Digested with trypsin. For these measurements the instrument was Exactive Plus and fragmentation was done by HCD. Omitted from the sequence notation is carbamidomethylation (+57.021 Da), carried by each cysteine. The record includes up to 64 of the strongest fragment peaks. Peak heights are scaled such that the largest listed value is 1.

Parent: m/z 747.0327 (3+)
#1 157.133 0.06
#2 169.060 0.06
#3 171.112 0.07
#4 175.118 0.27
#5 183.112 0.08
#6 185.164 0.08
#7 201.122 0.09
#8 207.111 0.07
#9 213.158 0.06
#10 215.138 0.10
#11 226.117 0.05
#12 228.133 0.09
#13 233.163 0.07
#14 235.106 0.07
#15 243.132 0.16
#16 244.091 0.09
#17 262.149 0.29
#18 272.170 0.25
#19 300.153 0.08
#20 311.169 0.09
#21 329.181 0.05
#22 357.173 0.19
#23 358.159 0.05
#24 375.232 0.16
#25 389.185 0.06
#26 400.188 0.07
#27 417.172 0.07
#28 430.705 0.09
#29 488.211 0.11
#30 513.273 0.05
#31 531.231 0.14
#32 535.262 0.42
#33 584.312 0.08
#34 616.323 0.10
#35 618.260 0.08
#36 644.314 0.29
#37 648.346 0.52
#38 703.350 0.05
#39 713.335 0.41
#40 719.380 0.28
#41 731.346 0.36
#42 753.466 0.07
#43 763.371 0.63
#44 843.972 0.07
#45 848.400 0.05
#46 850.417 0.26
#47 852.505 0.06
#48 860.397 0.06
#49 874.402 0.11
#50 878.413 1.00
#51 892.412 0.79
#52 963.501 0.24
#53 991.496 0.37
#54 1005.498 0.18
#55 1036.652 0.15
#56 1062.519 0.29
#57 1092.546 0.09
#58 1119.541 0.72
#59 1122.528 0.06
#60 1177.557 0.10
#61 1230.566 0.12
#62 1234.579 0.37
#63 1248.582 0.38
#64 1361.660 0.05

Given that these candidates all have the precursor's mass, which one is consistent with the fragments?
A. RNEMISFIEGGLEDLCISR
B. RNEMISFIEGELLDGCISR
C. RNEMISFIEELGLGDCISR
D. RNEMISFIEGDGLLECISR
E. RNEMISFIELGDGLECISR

Option A, RNEMISFIEGGLEDLCISR. The counts of b and y ions that match are 20 for A, 15 for B, 13 for C, 15 for D and 14 for E.

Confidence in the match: secure, 99%
Peak annotations: 171.112 (internal GL), 175.118 (y1), 183.112 (internal IS-H2O), 201.122 (internal IS), 207.111 (internal SF-CO), 215.138 (internal IE-CO), 228.133 (internal GGL), 235.106 (internal SF), 243.132 (internal IE), 244.091 (internal NE), 262.149 (y2), 300.153 (internal IEG), 357.173 (b6-H2O^2), 358.159 (internal LED), 375.232 (y3), 400.188 (b3), 430.705 (b7-H2O^2), 488.211 (internal NEMI), 531.231 (b4), 535.262 (y4), 616.323 (a5), 644.314 (b5), 648.346 (y5), 703.350 (a6), 713.335 (b6-H2O), 731.346 (b6), 763.371 (y6), 850.417 (a7), 860.397 (b7-H2O), 874.402 (y7-H2O), 878.413 (b7), 892.412 (y7), 963.501 (a8), 991.496 (b8), 1005.498 (y8), 1062.519 (y9), 1119.541 (y10), 1177.557 (b10), 1230.566 (y11-H2O), 1234.579 (b11), 1248.582 (y11), 1361.660 (y12)